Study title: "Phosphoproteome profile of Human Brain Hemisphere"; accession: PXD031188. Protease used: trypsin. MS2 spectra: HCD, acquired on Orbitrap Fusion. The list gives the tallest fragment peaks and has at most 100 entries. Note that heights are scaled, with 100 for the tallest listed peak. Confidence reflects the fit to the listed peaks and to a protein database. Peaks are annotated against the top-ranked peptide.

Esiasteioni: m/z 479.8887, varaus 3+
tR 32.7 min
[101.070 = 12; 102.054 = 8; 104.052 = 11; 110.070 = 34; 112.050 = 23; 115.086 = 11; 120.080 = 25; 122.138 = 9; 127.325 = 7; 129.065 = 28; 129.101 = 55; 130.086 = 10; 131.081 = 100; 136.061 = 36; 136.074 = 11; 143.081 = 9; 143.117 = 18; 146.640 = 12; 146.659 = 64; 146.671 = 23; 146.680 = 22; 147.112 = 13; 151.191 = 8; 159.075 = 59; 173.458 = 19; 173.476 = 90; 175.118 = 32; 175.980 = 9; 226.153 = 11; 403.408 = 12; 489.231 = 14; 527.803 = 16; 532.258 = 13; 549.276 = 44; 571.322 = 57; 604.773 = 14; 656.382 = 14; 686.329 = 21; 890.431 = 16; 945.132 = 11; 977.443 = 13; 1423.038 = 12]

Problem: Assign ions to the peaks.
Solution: immonium H at 110.070 | immonium F at 120.080 | a2 at 131.081 | b2 at 159.075 | y1 at 175.118 | y8²⁺ at 489.231 | y4 at 549.276 | y11²⁺ at 604.773 | y5 at 686.329 | y7 at 890.431

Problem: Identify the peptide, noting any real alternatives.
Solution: SAAGSSSGFHSWTR, high

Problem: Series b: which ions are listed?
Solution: b2.

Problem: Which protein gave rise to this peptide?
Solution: Neurofilament heavy polypeptide (NEFH, P12036), residues 39 to 52.